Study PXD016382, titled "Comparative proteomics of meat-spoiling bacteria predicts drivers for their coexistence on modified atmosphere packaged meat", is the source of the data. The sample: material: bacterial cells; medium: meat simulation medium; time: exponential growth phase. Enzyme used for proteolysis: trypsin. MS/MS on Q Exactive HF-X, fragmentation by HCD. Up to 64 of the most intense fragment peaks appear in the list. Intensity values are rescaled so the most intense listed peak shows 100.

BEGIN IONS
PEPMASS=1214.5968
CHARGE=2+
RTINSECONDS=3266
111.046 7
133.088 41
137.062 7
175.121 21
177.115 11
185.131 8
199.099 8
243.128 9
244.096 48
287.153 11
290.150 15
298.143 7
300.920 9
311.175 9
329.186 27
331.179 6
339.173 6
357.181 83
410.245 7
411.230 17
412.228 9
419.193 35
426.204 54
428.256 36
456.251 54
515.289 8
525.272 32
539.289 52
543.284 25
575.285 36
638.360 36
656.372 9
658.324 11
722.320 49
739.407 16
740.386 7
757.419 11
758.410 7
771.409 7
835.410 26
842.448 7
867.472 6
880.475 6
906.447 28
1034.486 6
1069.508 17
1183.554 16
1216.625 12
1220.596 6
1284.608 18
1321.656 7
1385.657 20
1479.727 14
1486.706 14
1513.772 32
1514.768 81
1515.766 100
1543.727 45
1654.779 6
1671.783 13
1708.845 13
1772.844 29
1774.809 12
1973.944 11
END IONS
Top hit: N[+0.9840]GALVSITQGTTTNYAIM[+15.9949]GVEDR
Confidence: very high
Lower-ranked matches: none found
Formula: C101H166N28O39S | Precursor mass error: +8.3 ppm | Matched intensity: 61% | Precursor neutral mass: 2427.179 Da | Order taken from the database: N1-A3, G19-V20
Peak assignments:
175.121  y1 +R
290.150  y2 +D
419.193  y3 +E
575.285  y5 +GV
722.320  y6 +M[+15.9949]
835.410  y7 +I
906.447  y8 +A
1069.508  y9 +Y
1183.554  y10 +N
1284.608  y11 +T
1385.657  y12 +T
1486.706  y13 +T
1543.727  y14 +G
1671.783  y15 +Q
1772.844  y16 +T
244.096  b3 +N[+0.9840]GA
357.181  b4 +L
456.251  b5 +V
543.284  b6 +S
656.372  b7 +I
757.419  b8 +T
658.324  y6-CH4SO
771.409  y7-CH4SO
842.448  y8-CH4SO
1321.656  y12-CH4SO
1479.727  y14-CH4SO
1708.845  y16-CH4SO
339.173  b4-H2O
525.272  b6-H2O
638.360  b7-H2O
739.407  b8-H2O
740.386  b8-NH3
867.472  b9-H2O
329.186  a4
428.256  a5
515.289  a6
185.131  int AL